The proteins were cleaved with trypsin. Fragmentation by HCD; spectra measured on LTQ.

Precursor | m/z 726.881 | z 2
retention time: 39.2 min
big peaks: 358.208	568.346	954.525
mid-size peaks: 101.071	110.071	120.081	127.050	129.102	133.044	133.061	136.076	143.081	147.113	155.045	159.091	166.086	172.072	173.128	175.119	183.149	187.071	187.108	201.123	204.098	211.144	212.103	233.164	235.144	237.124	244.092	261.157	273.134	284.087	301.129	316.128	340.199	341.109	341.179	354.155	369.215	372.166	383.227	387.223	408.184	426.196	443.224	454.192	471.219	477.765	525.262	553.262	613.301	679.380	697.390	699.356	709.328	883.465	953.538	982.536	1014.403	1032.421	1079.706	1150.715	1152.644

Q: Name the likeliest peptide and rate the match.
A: GNEGLVWEPIPNK [confident]

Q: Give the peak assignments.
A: y1-H2O 129.102; y1 147.113; b2-NH3 155.045; immonium W 159.091; b2 172.072; y2 261.157; b3-NH3 284.087; y3-H2O 340.199; b4-NH3 341.109; y3-NH3 341.179; y3 358.208; a5 443.224; b5-NH3 454.192; b5 471.219; b6-NH3 553.262; y5 568.346; y6-H2O 679.380; y6 697.390; y7 883.465; y8 982.536; y10 1152.644

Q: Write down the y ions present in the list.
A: y1, y2, y3, y5, y6, y7, y8 and y10.